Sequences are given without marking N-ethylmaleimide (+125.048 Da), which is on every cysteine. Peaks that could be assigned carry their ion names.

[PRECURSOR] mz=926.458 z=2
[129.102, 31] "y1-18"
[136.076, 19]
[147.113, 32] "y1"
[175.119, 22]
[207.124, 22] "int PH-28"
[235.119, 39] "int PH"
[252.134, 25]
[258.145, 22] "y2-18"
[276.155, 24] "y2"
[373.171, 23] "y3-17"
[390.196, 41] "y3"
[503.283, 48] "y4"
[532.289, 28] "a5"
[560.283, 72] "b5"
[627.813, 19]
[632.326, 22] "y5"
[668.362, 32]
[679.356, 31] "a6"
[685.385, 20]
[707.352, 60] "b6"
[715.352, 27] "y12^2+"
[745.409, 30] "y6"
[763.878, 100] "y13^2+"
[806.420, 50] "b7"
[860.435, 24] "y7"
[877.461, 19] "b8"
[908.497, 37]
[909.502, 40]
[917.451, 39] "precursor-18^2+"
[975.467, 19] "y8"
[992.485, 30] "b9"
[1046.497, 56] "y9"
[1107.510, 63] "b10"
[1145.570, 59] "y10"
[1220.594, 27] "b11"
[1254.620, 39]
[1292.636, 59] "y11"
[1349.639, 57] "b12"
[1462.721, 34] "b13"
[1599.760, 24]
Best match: (-17.03)-QLTPHFVADDIELNEK
ID confidence: confident
Close rivals: none
Modified residues: cyclisation to pyroglutamate on the N-terminus | Formula: C83H126N20O28 | Monoisotopic mass: 1850.9050 Da | Intensity explained: 81% | Bond coverage: 13 of 15

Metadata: Organism(s): Drosophila melanogaster. Proteolysis was carried out with trypsin. For these measurements the instrument was Q Exactive Plus and fragmentation was done by HCD.